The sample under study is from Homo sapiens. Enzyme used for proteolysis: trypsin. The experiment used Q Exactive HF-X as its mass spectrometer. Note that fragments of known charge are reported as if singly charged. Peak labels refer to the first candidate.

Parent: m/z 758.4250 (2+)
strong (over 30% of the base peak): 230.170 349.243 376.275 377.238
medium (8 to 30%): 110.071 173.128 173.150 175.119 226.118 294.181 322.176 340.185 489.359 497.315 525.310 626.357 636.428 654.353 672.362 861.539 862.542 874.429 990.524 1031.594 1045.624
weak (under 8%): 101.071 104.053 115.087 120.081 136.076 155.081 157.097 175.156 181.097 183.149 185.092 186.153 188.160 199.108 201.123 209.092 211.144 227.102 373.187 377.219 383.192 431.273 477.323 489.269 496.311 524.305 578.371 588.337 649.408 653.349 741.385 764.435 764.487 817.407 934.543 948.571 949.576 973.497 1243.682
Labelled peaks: imm(Q) 101.071; imm(M) 104.053; imm(F) 120.081; a2 199.108; b2-H2O 209.092; b2 227.102; whole tag 230.170; b3-H2O 322.176; b3 340.185; PQF internal 373.187; y1 376.275; y5^2 431.273; y2 489.359; y3 636.428; y4 764.487; y5 861.539; y6 948.571; y6 isotope 949.576; y7 1045.624
Ranking:
#1 EPLMPSPQFIK(+229.16) - 0.99
PTMs: a TMT 6/10/11-plex tag on K11; Formula: C68[13C]4H115N14[15N]O18S; Precursor mass error: -1.0 ppm; Matched intensity: 38%; Species: Homo sapiens; Neutral mass: 1514.835 Da; Residues the ladder does not order: E1-P2